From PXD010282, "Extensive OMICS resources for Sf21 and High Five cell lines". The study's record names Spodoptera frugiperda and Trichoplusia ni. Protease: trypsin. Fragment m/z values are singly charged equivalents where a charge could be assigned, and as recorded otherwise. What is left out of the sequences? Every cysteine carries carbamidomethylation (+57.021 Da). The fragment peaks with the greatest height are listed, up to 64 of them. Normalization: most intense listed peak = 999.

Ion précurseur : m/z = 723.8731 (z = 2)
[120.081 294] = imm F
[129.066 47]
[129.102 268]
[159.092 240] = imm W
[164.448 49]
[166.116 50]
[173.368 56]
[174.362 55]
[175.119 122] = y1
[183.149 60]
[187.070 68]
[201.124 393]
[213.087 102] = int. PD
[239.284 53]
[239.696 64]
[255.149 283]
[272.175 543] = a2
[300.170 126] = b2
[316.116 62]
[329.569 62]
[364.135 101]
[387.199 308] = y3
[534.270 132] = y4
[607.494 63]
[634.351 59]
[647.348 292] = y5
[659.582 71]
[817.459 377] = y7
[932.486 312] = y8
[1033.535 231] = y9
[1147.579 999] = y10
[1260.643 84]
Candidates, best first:
#1 WLNTN(deam)GILFPDR (firm, 98%)
Elemental formula: C67H99N17O19 | Theoretical neutral mass: 1445.7303 Da | Precursor mass error: +0.9 ppm | Share of listed intensity explained: 68% | Cleavages seen: 8 of 11 | Protein match: type I protein arginine methyltransferase (LOC113492473, A0A7E5VBR4) | Position in protein: 169-180 | Organism: Trichoplusia ni | Measured neutral mass: 1445.732 Da